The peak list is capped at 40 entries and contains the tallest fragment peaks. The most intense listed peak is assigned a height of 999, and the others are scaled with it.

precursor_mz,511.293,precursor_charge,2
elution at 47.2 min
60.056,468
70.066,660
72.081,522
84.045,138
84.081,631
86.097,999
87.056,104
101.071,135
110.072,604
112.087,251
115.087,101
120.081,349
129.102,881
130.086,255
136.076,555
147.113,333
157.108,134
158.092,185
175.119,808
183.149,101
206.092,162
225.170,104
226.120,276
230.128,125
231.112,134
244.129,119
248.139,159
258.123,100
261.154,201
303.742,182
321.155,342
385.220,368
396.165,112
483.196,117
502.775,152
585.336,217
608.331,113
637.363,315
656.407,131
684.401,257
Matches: {"RLDSLVYR": 0.99}
Formula: C45H76N14O13
Calculated monoisotopic mass: 1020.5716 Da
Intensity explained: 44%
Backbone bonds with an ion: 4 of 7
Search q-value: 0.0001
Protein match: Small ribosomal subunit protein uS4 (rpsD, A0A3F3HEL2)
Protein positions: 94-101
Organism: Fructobacillus tropaeoli
Marked peaks:
m/z 72.08: Imm-V
m/z 86.10: Imm-L/I
m/z 112.09: Imm-R-NH3
m/z 136.08: Imm-Y
m/z 157.11: y(1)-H2O
m/z 158.09: y(1)-NH3
m/z 175.12: y(1)
m/z 321.16: y(2)-NH3
m/z 385.22: b(3)
m/z 502.78: parent-NH3²⁺
m/z 585.34: b(5)
m/z 637.36: y(5)
m/z 656.41: a(6)
m/z 684.40: b(6)

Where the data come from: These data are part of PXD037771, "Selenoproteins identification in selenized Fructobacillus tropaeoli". Species: Fructobacillus tropaeoli. Sample conditions: strain: CRL 2034; material: cell-free extract; medium: MRSf; time: 24 h growth; extract: size-exclusion chromatography selenium peak fraction, trypsin digest. Protein cleavage by trypsin. Instrument: Q Exactive HF, HCD.